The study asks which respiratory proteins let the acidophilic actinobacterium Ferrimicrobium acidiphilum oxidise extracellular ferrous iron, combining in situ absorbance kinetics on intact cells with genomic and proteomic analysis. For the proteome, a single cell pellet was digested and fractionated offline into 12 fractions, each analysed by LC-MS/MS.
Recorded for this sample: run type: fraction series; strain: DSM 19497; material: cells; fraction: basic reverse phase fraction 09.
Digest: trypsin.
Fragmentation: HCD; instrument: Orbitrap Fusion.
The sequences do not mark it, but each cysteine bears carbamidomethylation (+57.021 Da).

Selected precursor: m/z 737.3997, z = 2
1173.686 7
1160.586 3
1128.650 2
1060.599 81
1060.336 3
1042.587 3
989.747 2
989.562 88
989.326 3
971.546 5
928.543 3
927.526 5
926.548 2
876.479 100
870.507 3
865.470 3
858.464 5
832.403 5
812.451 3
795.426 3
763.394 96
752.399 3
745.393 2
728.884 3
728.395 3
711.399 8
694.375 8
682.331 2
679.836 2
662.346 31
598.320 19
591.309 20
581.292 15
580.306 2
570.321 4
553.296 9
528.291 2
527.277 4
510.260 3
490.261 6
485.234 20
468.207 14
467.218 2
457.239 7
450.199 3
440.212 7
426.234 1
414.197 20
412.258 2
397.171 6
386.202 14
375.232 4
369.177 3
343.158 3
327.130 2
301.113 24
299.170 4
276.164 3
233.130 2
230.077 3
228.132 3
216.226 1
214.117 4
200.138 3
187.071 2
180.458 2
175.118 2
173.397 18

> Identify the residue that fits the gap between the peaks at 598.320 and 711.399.
Peak-to-peak difference 113.079; matches leucine or isoleucine (L/I), residue mass 113.084.

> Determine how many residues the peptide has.
Peptide length = 14 residues.

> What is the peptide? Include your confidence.
ADNLALLTATDVTR, probability 99%

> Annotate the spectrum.
| m/z | ion |
|---|---|
| 175.12 | y1 |
| 187.07 | b2 |
| 200.14 | int(NL-CO) |
| 228.13 | int(NL) |
| 230.08 | int(DN) |
| 276.16 | y2 |
| 299.17 | int(NLA) |
| 301.11 | b3 |
| 343.16 | int(DNL) |
| 375.23 | y3 |
| 386.20 | a4 |
| 397.17 | b4-NH3 |
| 412.26 | int(NLAL) |
| 414.20 | b4 |
| 457.24 | a5 |
| 468.21 | b5-NH3 |
| 485.23 | b5 |
| 490.26 | y4 |
| 570.32 | a6 |
| 580.31 | b6-H2O |
| 581.29 | b6-NH3 |
| 591.31 | y5 |
| 598.32 | b6 |
| 662.35 | y6 |
| 694.38 | b7-NH3 |
| 711.40 | b7 |
| 728.40 | prec-H2O^2 |
| 728.88 | prec-NH3^2 |
| 763.39 | y7 |
| 795.43 | b8-NH3 |
| 812.45 | b8 |
| 858.46 | y8-H2O |
| 865.47 | b9-H2O |
| 876.48 | y8 |
| 971.55 | y9-H2O |
| 989.56 | y9 |
| 1042.59 | y10-H2O |
| 1060.60 | y10 |
| 1173.69 | y11 |

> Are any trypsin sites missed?
No, none.

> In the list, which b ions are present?
b2, b3, b4, b5, b6, b7 and b8.

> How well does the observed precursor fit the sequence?
That is an error of +0.9 ppm, since the calculated m/z is 737.3990.

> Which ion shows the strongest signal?
m/z: 876.479 | Ion: y8 | Description: the last 8 residues (LTATDVTR), charge 1+